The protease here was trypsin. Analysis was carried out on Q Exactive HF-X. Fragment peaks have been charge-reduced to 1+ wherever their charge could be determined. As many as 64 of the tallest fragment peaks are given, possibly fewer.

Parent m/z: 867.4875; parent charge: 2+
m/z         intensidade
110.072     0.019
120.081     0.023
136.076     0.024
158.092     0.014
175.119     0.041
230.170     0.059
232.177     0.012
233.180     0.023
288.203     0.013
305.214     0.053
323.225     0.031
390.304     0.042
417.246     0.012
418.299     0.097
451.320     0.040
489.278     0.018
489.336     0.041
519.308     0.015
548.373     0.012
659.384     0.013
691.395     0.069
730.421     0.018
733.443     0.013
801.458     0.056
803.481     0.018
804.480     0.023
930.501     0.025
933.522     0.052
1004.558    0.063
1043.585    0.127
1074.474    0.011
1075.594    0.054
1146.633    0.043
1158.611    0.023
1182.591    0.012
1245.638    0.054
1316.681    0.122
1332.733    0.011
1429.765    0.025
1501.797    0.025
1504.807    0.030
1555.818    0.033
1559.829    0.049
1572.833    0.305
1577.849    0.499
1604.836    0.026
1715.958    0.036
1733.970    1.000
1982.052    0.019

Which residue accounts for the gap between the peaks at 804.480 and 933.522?
Difference 129.042, in line with glutamate (E) (residue mass 129.043).

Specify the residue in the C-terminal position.
R, that is, arginine.

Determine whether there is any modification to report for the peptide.
Yes. Modification entry: a TMTpro tag on the N-terminus.

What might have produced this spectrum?
(tmtpro)-LASDIEAAAVSAVGR [99%]

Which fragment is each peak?
y1	175.119
y5	489.278
y7	659.384
y8	730.421
y9	801.458
y10	930.501
y11	1043.585
y12	1158.611
y13	1245.638
y14	1316.681
b1	418.299
b2	489.336
b4	691.395
b5	804.480
b6	933.522
b7	1004.558
b8	1075.594
b9	1146.633
b11	1332.733
y1-NH3	158.092
a1	390.304
a3	548.373
p	1733.970
whole tag	305.214

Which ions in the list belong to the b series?
b1, b2, b4, b5, b6, b7, b8, b9 and b11.

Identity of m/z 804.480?
The ion observed at m/z 804.480 is b5. It represents the first 5 residues (LASDI), charge 1+.

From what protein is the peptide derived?
GDH/6PGL endoplasmic bifunctional protein (H6PD, A0A9F2R9E2), residues 578 to 592.